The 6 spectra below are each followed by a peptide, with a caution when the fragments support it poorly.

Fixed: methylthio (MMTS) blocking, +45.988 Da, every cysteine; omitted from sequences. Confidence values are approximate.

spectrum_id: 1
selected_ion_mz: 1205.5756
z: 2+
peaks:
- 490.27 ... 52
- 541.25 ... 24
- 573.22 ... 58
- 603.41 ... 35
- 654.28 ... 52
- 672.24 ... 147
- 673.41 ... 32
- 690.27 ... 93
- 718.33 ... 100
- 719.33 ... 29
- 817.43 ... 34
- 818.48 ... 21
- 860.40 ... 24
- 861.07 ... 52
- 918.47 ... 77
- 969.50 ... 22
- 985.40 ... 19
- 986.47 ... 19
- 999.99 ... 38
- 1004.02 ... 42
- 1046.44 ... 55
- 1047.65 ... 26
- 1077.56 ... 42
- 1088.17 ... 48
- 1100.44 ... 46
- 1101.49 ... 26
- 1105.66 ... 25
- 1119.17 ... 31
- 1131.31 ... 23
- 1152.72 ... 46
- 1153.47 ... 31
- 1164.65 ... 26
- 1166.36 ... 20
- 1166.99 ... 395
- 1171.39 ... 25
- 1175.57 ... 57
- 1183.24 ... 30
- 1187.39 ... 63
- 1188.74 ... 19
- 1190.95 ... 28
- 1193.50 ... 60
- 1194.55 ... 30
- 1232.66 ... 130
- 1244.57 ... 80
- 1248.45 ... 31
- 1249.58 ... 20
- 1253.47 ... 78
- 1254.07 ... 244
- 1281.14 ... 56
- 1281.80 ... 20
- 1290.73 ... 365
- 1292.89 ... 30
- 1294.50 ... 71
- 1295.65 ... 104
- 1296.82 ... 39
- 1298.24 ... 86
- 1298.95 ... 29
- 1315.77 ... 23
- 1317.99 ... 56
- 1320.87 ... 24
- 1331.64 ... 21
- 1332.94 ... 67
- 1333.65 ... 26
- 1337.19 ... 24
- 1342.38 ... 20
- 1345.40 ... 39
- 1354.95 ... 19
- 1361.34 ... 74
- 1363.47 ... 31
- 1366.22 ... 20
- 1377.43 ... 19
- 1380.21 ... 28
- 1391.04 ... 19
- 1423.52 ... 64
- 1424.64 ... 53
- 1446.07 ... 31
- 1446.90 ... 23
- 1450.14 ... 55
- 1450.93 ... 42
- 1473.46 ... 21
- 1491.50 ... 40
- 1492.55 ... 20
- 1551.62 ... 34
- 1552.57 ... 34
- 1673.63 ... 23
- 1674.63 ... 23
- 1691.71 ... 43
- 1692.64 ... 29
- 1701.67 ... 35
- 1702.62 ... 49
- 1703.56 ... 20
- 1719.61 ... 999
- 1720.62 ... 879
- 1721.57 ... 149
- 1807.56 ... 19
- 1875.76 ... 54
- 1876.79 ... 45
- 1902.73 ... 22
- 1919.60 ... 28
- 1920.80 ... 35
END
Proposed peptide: none found

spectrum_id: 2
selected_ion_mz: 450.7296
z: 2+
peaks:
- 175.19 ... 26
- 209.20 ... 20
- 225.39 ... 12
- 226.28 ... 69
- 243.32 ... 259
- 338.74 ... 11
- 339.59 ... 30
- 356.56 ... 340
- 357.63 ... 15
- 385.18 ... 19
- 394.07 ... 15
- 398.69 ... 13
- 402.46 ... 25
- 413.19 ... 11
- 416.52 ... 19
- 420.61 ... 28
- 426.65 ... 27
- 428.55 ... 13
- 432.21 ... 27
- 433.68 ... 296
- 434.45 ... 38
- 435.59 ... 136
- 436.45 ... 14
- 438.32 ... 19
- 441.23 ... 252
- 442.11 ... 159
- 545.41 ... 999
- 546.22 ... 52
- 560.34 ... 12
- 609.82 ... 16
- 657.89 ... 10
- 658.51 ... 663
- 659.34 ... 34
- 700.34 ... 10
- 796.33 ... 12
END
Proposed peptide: NQLPSGER, probability 70%
Identified fragments: 175.19 (y1), 226.28 (b2-NH3), 243.32 (b2), 356.56 (b3), 357.63 (b3 iso1), 435.59 (b4-H2O), 545.41 (y5), 546.22 (y5 iso1), 658.51 (y6), 659.34 (y6 iso1)

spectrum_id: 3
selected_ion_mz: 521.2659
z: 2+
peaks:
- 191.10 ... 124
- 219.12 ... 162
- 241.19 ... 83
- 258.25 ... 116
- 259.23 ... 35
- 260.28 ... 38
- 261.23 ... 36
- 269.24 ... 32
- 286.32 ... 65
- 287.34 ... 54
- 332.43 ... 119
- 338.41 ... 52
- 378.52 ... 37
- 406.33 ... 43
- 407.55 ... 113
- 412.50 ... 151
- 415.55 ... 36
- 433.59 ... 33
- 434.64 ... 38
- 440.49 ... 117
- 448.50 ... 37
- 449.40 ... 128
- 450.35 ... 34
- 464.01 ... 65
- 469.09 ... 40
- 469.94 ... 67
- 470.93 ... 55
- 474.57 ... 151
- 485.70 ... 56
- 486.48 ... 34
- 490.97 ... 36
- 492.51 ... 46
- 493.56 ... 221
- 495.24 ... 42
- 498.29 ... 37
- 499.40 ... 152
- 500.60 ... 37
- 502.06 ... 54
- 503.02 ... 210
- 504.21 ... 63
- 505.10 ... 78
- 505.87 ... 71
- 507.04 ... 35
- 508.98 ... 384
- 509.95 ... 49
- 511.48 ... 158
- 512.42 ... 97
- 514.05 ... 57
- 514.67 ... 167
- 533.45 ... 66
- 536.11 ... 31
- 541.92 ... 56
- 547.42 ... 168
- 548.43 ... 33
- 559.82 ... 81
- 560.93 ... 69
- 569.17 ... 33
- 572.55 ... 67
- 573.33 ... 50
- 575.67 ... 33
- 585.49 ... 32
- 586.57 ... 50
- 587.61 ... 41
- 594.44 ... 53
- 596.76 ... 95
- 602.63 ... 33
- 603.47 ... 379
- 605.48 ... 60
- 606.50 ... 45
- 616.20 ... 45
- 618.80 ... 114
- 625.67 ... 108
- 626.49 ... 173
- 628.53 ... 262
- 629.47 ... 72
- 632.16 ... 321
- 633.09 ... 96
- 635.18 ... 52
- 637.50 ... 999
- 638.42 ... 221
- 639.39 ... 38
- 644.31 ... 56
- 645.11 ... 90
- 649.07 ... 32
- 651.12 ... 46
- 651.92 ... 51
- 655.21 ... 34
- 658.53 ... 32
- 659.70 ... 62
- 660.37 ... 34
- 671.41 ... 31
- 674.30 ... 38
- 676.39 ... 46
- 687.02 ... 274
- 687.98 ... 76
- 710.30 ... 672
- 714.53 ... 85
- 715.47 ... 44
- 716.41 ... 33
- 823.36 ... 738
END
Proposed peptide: AFIYEDVGK, probability 30%
Identified fragments: 191.10 (a2), 219.12 (b2), 332.43 (b3), 412.50 (y7++), 495.24 (b4), 547.42 (y5), 548.43 (y5 iso1), 710.30 (y6), 823.36 (y7)

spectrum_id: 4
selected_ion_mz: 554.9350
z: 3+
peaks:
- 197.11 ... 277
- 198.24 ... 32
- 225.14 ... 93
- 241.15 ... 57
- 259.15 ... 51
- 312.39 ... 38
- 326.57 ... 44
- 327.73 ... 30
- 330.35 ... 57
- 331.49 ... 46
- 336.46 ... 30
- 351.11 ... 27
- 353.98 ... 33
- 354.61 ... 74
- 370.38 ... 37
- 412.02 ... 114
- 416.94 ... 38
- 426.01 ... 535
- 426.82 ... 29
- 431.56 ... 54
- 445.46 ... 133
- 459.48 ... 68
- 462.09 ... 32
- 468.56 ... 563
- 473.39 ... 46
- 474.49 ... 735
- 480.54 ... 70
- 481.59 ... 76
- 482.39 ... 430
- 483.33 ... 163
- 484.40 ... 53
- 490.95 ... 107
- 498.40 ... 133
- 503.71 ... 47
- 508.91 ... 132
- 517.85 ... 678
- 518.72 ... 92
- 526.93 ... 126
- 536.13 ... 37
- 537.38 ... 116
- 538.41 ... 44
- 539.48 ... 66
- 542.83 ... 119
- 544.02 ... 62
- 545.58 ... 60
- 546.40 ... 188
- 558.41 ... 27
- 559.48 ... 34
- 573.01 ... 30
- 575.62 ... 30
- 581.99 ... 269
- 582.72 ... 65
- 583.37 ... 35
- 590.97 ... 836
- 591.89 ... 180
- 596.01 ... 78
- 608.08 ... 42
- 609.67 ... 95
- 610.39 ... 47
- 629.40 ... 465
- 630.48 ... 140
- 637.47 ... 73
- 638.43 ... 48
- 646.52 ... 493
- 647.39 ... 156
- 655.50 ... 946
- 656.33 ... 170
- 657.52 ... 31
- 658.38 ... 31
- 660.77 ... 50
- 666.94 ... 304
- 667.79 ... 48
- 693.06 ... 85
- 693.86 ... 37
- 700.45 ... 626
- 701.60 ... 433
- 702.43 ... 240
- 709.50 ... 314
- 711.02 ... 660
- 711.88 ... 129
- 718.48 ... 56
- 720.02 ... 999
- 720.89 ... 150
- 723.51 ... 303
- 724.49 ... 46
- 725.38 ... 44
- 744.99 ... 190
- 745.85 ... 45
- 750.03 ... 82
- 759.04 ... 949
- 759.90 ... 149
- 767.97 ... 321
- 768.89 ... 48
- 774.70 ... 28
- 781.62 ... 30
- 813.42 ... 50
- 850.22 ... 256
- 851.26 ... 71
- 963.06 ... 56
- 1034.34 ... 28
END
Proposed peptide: no peptide assigned

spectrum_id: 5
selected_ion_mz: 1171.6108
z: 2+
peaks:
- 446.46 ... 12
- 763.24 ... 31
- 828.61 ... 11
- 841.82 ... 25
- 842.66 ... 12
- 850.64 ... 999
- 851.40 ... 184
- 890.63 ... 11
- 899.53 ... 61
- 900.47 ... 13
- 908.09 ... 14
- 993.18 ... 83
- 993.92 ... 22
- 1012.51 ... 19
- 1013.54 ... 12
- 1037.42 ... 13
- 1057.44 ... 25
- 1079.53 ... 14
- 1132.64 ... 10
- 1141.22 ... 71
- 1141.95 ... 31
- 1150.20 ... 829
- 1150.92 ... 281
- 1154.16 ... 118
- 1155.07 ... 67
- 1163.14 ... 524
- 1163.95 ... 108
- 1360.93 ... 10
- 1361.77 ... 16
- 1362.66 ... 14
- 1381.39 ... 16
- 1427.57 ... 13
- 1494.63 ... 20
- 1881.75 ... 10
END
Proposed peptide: not identified

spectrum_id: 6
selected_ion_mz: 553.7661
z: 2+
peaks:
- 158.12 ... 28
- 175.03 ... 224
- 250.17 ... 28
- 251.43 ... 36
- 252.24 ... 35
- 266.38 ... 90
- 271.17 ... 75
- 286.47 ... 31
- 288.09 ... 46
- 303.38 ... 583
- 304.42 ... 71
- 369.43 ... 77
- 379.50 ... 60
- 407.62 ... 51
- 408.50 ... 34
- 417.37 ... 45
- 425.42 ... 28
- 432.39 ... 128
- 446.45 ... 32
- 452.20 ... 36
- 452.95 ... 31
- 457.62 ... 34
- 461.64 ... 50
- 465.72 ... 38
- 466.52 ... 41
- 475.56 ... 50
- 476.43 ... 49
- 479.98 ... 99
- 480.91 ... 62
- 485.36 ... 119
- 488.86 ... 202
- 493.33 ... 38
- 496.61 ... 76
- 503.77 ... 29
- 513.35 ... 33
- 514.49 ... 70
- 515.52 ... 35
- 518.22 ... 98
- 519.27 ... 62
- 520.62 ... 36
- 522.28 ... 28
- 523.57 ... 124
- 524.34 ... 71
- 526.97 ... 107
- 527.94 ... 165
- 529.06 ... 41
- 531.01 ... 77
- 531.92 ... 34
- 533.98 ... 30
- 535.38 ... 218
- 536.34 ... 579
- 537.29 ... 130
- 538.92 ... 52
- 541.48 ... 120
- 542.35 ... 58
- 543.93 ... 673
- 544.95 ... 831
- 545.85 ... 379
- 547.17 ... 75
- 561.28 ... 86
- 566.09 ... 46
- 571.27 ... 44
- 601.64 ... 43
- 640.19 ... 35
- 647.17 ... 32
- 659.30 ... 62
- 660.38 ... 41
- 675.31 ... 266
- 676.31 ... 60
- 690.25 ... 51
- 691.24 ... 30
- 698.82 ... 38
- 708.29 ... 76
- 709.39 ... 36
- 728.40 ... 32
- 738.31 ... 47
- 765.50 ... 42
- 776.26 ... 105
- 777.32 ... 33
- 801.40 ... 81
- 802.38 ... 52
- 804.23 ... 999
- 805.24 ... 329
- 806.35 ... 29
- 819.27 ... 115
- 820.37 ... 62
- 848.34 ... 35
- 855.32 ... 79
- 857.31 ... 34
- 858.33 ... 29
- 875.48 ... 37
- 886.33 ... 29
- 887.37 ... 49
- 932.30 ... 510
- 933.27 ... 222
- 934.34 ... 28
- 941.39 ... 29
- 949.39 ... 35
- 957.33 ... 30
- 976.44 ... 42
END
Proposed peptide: MREEEEKR, probability 85%
Mods: none
Monoisotopic mass: 1105.5186 Da
Error: -0.9 ppm
Intensity explained: 45%
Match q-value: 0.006
Species: Bemisia tabaci
Order not shown by the fragments: M1-R2
Identified fragments: 175.03 (y1), 271.17 (b2-NH3), 288.09 (b2), 303.38 (y2), 432.39 (y3), 518.22 (a4), 544.95 (parent-H2O++), 561.28 (y4), 675.31 (b5), 676.31 (b5 iso1), 690.25 (y5), 691.24 (y5 iso1), 776.26 (a6), 801.40 (y6-H2O), 804.23 (b6), 805.24 (b6 iso1), 819.27 (y6), 820.37 (y6 iso1), 932.30 (b7), 933.27 (b7 iso1)

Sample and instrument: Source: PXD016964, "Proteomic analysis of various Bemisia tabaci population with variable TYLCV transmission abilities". The biological material was derived from Bemisia tabaci. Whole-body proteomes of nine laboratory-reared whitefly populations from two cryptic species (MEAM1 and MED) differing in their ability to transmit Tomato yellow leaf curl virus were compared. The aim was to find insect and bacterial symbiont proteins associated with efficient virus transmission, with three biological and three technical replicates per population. Adults ground in liquid nitrogen, TCA-acetone precipitation, urea solubilisation, DTT reduction, MMTS blocking, trypsin digestion, SPE desalting; nanoLC C18 on LTQ Orbitrap Velos, top-10 DDA, triplicate injections with blanks. Experimental condition: material: whole adult insects; medium: cotton seedlings. The protease here was trypsin. The experiment used LTQ Orbitrap Velos as its mass spectrometer. MS2 resolution: low (0.5 m/z tolerance).